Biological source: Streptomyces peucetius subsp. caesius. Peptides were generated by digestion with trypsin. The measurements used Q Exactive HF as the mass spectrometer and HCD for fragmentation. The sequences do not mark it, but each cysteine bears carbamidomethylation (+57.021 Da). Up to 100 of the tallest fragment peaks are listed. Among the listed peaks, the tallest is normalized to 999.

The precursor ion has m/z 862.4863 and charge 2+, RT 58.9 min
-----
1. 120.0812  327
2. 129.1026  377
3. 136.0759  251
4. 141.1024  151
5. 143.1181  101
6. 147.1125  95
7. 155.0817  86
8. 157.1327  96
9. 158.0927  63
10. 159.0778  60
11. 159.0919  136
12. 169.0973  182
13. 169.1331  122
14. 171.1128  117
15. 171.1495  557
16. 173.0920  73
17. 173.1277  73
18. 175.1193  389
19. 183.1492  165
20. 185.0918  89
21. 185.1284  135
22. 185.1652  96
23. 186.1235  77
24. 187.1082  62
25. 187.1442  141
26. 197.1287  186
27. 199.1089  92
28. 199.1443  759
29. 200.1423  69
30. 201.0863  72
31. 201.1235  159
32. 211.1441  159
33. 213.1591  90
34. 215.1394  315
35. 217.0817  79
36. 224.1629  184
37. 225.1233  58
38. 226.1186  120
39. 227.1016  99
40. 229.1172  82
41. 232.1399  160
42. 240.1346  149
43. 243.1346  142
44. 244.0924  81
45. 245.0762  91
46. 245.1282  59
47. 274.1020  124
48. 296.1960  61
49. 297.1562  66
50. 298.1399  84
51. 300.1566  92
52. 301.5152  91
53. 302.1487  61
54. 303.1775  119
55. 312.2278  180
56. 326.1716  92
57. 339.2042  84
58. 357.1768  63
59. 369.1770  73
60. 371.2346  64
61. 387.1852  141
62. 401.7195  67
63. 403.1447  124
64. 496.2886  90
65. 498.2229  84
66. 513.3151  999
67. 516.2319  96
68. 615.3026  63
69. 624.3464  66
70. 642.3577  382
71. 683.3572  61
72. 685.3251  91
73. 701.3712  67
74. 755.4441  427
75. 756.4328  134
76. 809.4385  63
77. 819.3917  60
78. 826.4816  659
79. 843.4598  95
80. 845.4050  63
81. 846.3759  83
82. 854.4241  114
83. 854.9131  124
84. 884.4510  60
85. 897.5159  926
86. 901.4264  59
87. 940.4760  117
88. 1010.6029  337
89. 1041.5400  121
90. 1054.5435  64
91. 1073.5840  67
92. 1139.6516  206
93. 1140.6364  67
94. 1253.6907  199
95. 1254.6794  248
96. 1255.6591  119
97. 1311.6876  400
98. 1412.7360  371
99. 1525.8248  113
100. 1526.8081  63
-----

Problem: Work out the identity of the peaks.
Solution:
157.1327	internal LA-CO
158.0927	y1-NH3
159.0778	internal TG
171.1495	a2
175.1193	y1
183.1492	internal PI-CO
185.1284	internal LA
185.1652	internal VL-CO
187.1442	internal LT-CO
197.1287	internal LT-H2O
199.1089	internal EP-CO
199.1443	b2
211.1441	internal PI
213.1591	internal VL
215.1394	internal LT
217.0817	internal DE-CO
225.1233	internal EL-H2O
227.1016	internal EP
232.1399	y2
243.1346	internal EL
245.0762	internal DE
274.1020	internal TGD
303.1775	y3
312.2278	b3
339.2042	internal PIAG
387.1852	internal LTGD
403.1447	internal TGDE
496.2886	y5-NH3
513.3151	y5
624.3464	y6-H2O
642.3577	y6
755.4441	y7
809.4385	b8-H2O
826.4816	y8
897.5159	y9
1010.6029	y10
1139.6516	y11
1254.6794	y12
1311.6876	y13
1412.7360	y14
1525.8248	y15

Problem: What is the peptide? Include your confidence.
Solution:
- VVLTGDELAALEPIAGR: 99%

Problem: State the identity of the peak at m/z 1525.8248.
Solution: That peak, m/z 1525.8248, is y15: the last 15 residues (LTGDELAALEPIAGR), charge 1+.

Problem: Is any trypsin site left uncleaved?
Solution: Missed sites: 0.